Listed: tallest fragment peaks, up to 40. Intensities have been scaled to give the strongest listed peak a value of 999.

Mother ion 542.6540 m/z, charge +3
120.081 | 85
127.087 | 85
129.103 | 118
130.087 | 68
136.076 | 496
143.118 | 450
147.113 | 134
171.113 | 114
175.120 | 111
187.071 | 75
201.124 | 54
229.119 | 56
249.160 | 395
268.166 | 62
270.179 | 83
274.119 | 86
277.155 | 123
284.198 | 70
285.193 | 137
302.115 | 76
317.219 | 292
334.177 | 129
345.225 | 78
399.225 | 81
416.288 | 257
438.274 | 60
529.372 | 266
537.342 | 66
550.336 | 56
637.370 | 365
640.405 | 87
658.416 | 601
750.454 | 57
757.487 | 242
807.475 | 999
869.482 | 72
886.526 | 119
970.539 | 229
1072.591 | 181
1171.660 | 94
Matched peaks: -
ID: unidentified
Precursor neutral mass: 1624.940 Da

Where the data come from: Sample source (organism): Enterobacter cloacae. The study tests whether the membrane-permeabilizing enhancer NV716 lets oxadiazolone (OX) and cyclipostin/cyclophostin (CyC) inhibitors act on Enterobacter cloacae. It identifies their protein targets by click-chemistry activity-based protein profiling. Cultures were treated with alkyne probes iBPyneOX or CyC32yne plus NV716, or DMSO plus NV716 as the control. Biotin-clicked proteins were enriched on streptavidin and compared by label-free quantification. Recorded for this sample: strain: ATCC 23355; material: cell lysate; extract: streptavidin enrichment of click-labelled proteins. The peptides result from digestion with trypsin. Acquired on Q Exactive Plus. These are deconvoluted peaks, so an ion of higher charge, the precursor included, can appear at its 1+ m/z.